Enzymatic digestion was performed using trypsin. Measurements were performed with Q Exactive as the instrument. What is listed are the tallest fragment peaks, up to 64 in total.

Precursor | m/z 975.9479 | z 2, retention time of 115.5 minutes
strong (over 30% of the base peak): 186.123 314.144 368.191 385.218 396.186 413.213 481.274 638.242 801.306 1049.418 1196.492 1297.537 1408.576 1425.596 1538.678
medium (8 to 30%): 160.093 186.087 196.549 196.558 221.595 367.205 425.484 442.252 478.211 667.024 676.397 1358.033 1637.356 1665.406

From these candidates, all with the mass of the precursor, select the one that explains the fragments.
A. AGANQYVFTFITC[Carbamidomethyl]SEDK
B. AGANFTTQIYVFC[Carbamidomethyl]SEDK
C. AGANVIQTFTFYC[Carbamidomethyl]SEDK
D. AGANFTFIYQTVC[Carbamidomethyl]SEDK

Result: C, AGANVIQTFTFYC[Carbamidomethyl]SEDK.

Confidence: very high
Marked peaks:
186.09 internal AN
314.14 b4
385.22 a5
396.19 b5-NH3
413.21 b5
478.21 y4
638.24 y5
801.31 y6
1049.42 y8
1196.49 y9
1297.54 y10
1408.58 y11-NH3
1425.60 y11
1538.68 y12